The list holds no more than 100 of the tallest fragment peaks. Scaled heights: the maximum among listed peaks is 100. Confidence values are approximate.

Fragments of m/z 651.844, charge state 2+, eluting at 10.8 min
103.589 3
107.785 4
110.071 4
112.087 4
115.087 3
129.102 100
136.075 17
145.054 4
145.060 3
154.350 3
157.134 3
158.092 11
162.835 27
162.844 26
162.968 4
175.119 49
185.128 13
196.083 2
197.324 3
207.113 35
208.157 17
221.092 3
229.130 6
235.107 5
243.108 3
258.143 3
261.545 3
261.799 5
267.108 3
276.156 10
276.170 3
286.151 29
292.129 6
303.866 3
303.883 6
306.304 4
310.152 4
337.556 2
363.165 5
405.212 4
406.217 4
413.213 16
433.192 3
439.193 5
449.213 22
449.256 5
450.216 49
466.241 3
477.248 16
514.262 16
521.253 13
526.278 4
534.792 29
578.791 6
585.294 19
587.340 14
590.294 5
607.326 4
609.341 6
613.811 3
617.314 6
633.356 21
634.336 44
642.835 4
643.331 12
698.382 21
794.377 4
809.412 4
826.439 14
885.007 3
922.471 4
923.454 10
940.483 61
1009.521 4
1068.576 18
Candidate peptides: {"SFKNQIATHEK": "very strong"}
PTMs: none | Chemical formula: C57H91N17O18 | Calculated monoisotopic mass: 1301.6728 Da | Intensity explained: 47% | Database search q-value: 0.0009 | Protein match: Transport and Golgi organization protein 1 homolog (MIA3, Q5JRA6) | Position in protein: 1586-1596 | Protein's organism: Homo sapiens | Observed mass: 1301.673 Da
Peak annotations:
276.156	y2
413.213	y3
514.262	y4
585.294	y5
698.382	y6
826.439	y7
940.483	y8
1068.576	y9
534.792	y9 2+
235.107	b2
477.248	b4
578.791	b10 2+
129.102	y1-H2O
258.143	y2-H2O
809.412	y7-NH3
405.212	y7-NH3 2+
922.471	y8-H2O
923.454	y8-NH3
526.278	y9-NH3 2+
1009.521	b9-H2O
207.113	a2
642.835	precursor-H2O 2+
643.331	precursor-NH3 2+
310.152	internal ATH
439.193	internal ATHE
110.071	Imm-H

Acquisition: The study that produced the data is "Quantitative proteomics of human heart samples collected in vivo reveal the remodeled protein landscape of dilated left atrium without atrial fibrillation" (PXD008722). The origin of the sample is Homo sapiens. Sample details: material: right atrium biopsy; clinical group: mitral valve regurgitation; fraction: 1. The digesting enzyme was trypsin. Instrument used: Q Exactive. Fragmentation used: HCD.